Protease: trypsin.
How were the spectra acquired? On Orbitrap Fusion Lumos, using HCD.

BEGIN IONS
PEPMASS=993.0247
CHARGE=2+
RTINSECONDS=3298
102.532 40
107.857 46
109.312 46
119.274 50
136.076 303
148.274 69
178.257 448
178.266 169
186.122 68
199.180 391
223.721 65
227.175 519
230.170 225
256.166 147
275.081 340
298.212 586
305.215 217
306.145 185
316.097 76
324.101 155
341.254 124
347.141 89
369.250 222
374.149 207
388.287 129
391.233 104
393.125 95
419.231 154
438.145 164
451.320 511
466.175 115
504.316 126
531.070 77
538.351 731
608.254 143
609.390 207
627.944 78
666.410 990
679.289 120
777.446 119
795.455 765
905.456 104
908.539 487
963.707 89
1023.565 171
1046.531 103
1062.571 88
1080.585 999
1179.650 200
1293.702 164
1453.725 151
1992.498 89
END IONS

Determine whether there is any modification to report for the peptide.
Reportable modification: yes; carbamidomethylation on C6 and a TMTpro tag on K16.

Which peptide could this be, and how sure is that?
LIAAYC[Carbamidomethyl]NVGDIEGASK[TMTpro] - 0.99

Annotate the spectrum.
451.320  y1
538.351  y2
609.390  y3
666.410  y4
795.455  y5
908.539  y6
1023.565  y7
1080.585  y8
1179.650  y9
1293.702  y10
1453.725  y11
227.175  b2
298.212  b3
369.250  b4
905.456  b8
777.446  y5-H2O
1062.571  y8-H2O
199.180  a2
341.254  a4
256.166  IAA internal
275.081  C[Carbamidomethyl]N internal
306.145  AAY internal
324.101  YC[Carbamidomethyl] internal
374.149  C[Carbamidomethyl]NV internal
419.231  IAAY internal
438.145  YC[Carbamidomethyl]N internal
466.175  AAYC[Carbamidomethyl] internal
136.076  Y immonium
305.215  cleaved tag

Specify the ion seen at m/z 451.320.
The signal at m/z 451.320 corresponds to y1, namely the last residue (K), charge 1+.

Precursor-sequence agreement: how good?
The theoretical value, m/z 993.0203, yields a relative error of +4.4 ppm.

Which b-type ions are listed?
b2, b3, b4 and b8.

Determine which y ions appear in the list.
y1, y2, y3, y4, y5, y6, y7, y8, y9, y10 and y11.